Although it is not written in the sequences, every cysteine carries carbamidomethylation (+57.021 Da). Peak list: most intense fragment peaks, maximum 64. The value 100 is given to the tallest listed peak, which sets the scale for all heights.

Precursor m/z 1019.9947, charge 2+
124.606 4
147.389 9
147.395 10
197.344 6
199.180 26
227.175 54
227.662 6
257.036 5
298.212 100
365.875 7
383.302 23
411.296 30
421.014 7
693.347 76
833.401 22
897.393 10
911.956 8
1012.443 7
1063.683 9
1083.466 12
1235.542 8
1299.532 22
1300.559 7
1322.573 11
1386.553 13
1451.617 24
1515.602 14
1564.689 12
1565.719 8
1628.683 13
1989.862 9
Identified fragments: y7 693.347 | y9 897.393 | y10 1012.443 | y11 1083.466 | y13 1299.532 | y14 1386.553 | y15 1515.602 | y16 1628.683 | b2 227.175 | b3 298.212 | b4 411.296 | y9-CH4SO 833.401 | y13-CH4SO 1235.542 | y14-CH4SO 1322.573 | y15-CH4SO 1451.617 | y16-CH4SO 1564.689 | a2 199.180 | a4 383.302
Call: LLAIIESSEADGM(+15.99)PTSSSSK
Confidence: high, 99%
PTMs: oxidation on M13; Calculated mass: 2037.9776 Da; Backbone bonds with an ion: 10 of 19; Protein match: Tudor domain-containing protein 7 (LOC113496904, A0A7E5VUS5); Organism: Trichoplusia ni; Neutral mass: 2037.975 Da; Order not shown by the fragments: S8-E9, G12-M13, P14-K20

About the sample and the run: Species listed for the study: Spodoptera frugiperda and Trichoplusia ni. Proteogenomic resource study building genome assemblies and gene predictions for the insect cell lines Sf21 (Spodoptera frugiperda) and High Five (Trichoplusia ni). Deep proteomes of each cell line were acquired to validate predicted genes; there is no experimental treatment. Sample details: strain: High Five; material: cells; extract: tryptic peptides, high pH reversed-phase prefractionated; method: MaxQuant Andromeda peak list, HCD FTMS. Protein digestion was performed with trypsin. Multiply charged fragments may be listed at their singly charged m/z, since the data were charge-deconvoluted.